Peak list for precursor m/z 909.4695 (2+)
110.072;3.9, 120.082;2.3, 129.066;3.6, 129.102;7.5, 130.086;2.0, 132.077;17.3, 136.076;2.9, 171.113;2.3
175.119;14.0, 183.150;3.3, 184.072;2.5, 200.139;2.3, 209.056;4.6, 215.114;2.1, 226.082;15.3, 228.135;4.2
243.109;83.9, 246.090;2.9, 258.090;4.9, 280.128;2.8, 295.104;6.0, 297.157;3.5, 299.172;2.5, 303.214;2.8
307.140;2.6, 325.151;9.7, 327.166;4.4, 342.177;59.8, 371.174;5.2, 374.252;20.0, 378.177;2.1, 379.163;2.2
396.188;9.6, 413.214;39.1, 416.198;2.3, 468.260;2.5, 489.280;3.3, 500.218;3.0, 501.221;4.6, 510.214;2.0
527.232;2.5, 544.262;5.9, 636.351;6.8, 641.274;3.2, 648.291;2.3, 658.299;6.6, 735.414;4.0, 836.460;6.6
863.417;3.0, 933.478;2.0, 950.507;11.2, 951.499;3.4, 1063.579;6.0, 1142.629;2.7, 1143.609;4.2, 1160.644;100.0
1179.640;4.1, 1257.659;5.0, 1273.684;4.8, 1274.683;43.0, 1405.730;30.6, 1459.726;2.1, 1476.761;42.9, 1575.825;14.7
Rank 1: NQVAMNPINTVFDAKR
Confidence in the match: 99%
PTMs: none
Molecular formula: C78H128N24O24S
Calculated monoisotopic mass: 1816.9254 Da
Precursor mass error: -0.5 ppm
Bond coverage: 14 of 15
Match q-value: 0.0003
Neutral mass: 1816.924 Da
Residues the ladder does not order: N1-Q2
Annotated peaks:
110.072;3.9 (?), 120.082;2.3 (immonium F), 129.066;3.6 (?), 129.102;7.5 (?), 130.086;2.0 (?), 132.077;17.3 (?), 136.076;2.9 (?), 171.113;2.3 (int(VA))
175.119;14.0 (y1), 183.150;3.3 (?), 184.072;2.5 (?), 200.139;2.3 (int(AK)), 209.056;4.6 (?), 215.114;2.1 (a2), 226.082;15.3 (b2-NH3), 228.135;4.2 (int(QV))
243.109;83.9 (b2), 246.090;2.9 (int(MN)), 258.090;4.9 (?), 280.128;2.8 (?), 295.104;6.0 (?), 297.157;3.5 (?), 299.172;2.5 (int(QVA)), 303.214;2.8 (y2)
307.140;2.6 (?), 325.151;9.7 (b3-NH3), 327.166;4.4 (?), 342.177;59.8 (b3), 371.174;5.2 (?), 374.252;20.0 (y3), 378.177;2.1 (?), 379.163;2.2 (?)
396.188;9.6 (b4-NH3), 413.214;39.1 (b4), 416.198;2.3 (int(VAMN)), 468.260;2.5 (?), 489.280;3.3 (y4), 500.218;3.0 (?), 501.221;4.6 (?), 510.214;2.0 (?)
527.232;2.5 (b5-NH3), 544.262;5.9 (?), 636.351;6.8 (y5), 641.274;3.2 (b6-NH3), 648.291;2.3 (?), 658.299;6.6 (b6), 735.414;4.0 (y6), 836.460;6.6 (y7)
863.417;3.0 (?), 933.478;2.0 (y8-NH3), 950.507;11.2 (y8), 951.499;3.4 (?), 1063.579;6.0 (y9), 1142.629;2.7 (y10-H2O), 1143.609;4.2 (y10-NH3), 1160.644;100.0 (y10)
1179.640;4.1 (?), 1257.659;5.0 (y11-NH3), 1273.684;4.8 (?), 1274.683;43.0 (y11), 1405.730;30.6 (y12), 1459.726;2.1 (y13-NH3), 1476.761;42.9 (y13), 1575.825;14.7 (y14)

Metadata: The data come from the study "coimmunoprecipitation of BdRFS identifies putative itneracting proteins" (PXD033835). Sampled organism(s): Brachypodium distachyon. The study looks for proteins that interact with the Brachypodium distachyon Regulator of Stress and Flowering protein (BdRFS) in healthy leaf tissue. An N-terminally His-SUMO-tagged BdRFS, truncated by its first 45 residues to make it soluble, was used as bait for co-immunoprecipitation, and the eluted proteins were identified by LC-MS/MS. The sample: material: leaf; health: healthy; extract: co-immunoprecipitation eluate, in-gel trypsin digest. Protein cleavage by trypsin. Acquisition was done on Q Exactive HF. Peaks come from MaxQuant's processed lists, in which most multiply charged fragments are given as 1+.